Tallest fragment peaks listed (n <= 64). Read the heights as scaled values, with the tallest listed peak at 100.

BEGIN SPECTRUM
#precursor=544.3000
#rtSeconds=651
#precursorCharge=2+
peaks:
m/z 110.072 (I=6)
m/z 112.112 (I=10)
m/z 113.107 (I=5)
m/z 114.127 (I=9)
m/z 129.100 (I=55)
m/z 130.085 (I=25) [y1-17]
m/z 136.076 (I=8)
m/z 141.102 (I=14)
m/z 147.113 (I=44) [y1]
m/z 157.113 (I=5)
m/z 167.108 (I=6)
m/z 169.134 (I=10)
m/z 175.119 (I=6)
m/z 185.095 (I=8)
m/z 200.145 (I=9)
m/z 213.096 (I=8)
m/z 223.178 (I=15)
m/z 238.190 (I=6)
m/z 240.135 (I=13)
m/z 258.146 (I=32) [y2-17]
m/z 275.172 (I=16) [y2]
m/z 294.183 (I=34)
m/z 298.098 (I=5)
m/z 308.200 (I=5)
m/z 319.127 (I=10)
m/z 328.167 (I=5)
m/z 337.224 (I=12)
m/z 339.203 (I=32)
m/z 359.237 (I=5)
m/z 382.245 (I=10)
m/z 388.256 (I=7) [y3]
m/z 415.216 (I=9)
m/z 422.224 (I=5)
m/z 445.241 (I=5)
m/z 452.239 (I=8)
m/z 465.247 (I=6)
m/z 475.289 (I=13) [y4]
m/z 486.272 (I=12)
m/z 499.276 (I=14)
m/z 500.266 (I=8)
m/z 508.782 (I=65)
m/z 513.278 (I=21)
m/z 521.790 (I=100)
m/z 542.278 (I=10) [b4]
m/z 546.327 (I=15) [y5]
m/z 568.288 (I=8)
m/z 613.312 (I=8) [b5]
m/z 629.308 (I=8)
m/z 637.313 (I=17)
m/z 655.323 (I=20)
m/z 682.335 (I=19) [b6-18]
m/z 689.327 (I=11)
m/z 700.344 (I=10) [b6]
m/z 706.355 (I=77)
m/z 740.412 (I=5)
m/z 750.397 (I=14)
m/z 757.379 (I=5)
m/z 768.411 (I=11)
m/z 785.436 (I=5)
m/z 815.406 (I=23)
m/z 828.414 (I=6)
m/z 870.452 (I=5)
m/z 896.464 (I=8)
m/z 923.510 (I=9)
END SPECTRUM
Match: [Delta:H(2)C(2)]-MEVRASLQK, probability 0.90
Monoisotopic mass: 1086.5856 Da; Intensity explained: 20%; Cleavages seen: 5 of 8; Species: Homo sapiens; Neutral mass: 1086.585 Da

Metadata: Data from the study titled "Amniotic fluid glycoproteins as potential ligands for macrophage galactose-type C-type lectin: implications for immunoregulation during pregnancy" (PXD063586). Species sampled: Homo sapiens. Sample conditions: material: amniotic fluid. The proteins underwent trypsin digestion. Instrument: Orbitrap Exploris 480.